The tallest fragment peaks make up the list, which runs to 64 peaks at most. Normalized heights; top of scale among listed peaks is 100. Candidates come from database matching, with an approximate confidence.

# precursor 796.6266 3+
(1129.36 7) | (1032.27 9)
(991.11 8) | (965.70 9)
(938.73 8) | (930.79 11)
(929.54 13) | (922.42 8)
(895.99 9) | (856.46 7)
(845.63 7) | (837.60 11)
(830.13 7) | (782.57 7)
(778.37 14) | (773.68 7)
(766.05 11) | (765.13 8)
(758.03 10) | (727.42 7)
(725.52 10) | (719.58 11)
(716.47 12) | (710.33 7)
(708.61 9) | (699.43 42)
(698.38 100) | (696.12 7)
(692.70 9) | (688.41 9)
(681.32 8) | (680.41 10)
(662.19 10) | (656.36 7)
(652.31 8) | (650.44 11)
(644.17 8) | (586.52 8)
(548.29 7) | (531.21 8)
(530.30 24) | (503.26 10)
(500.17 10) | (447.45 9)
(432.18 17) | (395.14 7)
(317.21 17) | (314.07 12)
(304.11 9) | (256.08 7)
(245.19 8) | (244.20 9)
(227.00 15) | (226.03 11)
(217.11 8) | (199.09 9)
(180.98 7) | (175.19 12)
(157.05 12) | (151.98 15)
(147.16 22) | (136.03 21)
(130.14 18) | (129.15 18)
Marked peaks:
147.16,y1 +K
317.21,y3 +GL
432.18,y4 +D
503.26,y5 +A
727.42,y7 +SH
856.46,y8 +E
895.99,y15++
129.15,y1-H2O
130.14,y1-NH3
227.00,b2-H2O
314.07,b3-H3PO4
500.17,b5-H3PO4
922.42,b8-H3PO4
217.11,a2
Suggested sequence: EDS(+79.97)ADEHRS(+79.97)SEEESHADGLK
Certainty: about even, 45%
Next best: EDS(+79.97)ADEHRSS(+79.97)EEESHADGLK - about even, 40%; EDSADEHRS(+79.97)S(+79.97)EEESHADGLK - less likely, 10%
The peaks do not settle the modification site.
Protein match: Zinc finger and SCAN domain-containing protein 21 (Zscan21, Q07231) | Protein positions: 283-302 | Precursor neutral mass: 2386.858 Da

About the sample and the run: Species: Mus musculus. Instrument: Orbitrap Fusion Lumos. Fragment masses are of low resolution, good to about 0.5 m/z.